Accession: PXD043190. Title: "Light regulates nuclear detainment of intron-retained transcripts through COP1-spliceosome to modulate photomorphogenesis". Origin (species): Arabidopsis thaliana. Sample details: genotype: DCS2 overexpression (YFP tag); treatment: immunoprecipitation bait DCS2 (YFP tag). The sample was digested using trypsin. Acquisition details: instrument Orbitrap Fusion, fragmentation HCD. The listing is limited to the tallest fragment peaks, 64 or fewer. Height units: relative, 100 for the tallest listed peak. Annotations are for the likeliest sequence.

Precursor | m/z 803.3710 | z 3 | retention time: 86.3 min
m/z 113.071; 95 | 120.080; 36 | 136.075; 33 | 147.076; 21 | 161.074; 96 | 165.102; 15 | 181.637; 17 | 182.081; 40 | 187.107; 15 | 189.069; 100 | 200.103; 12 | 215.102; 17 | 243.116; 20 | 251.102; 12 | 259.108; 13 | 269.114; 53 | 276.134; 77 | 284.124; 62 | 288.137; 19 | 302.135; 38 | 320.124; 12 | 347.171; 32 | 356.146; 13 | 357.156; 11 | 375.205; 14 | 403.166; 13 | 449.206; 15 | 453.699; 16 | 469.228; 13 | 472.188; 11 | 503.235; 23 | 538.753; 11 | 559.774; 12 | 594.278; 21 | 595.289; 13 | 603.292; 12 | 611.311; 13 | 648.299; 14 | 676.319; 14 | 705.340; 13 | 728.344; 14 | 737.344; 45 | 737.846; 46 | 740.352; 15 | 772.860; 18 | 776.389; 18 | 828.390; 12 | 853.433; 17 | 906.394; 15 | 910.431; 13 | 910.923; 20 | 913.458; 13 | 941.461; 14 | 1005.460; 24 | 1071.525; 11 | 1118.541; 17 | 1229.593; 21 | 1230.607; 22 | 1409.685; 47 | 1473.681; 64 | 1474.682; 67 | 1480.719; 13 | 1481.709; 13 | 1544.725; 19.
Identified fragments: 182.081 [y1 +Y], 269.114 [y2 +S], 356.146 [y3 +S], 469.228 [y4 +L], 776.389 [y7 +HAV], 913.458 [y8 +H], 1071.525 [y10 +GT], 1229.593 [y12 +GT], 1473.681 [y14 +PM[Oxidation]], 737.344 [y14^2], 1544.725 [y15 +A], 772.860 [y15^2], 910.431 [y17^2 +FQ], 189.069 [b2 +GM], 288.137 [b3 +V], 403.166 [b4 +D], 251.102 [y2-H2O], 1409.685 [y14-CH4SO], 728.344 [y14-H2O^2], 1480.719 [y15-CH4SO], 828.390 [y16-NH3^2], 472.188 [b5-H2O], 161.074 [a2], 187.107 [int(SV)], 200.103 [int(QA)], 215.102 [int(VD)], 276.134 [int(FQ)], 284.124 [int(VDS-H2O)], 302.135 [int(VDS)], 347.171 [int(FQA)], 375.205 [int(VFQ)], 449.206 [int(DSVF)], 120.080 [imm(F)], 136.075 [imm(Y)], 737.846 [y14^2+i], 1230.607 [y12+i], 1474.682 [y14+i]
Sequence: GMVDSVFQAPM[Oxidation]GTGTHHAVLSSY (confidence 0.99)
Calculated monoisotopic mass: 2407.0937 Da
Error: -1.0 ppm
Bond coverage: 14 of 22
Neutral mass: 2407.091 Da
Order taken from the database: G1-M2, S5-V6, F7-Q8, P10-M11, G12-T13, G14-T15, H17-V19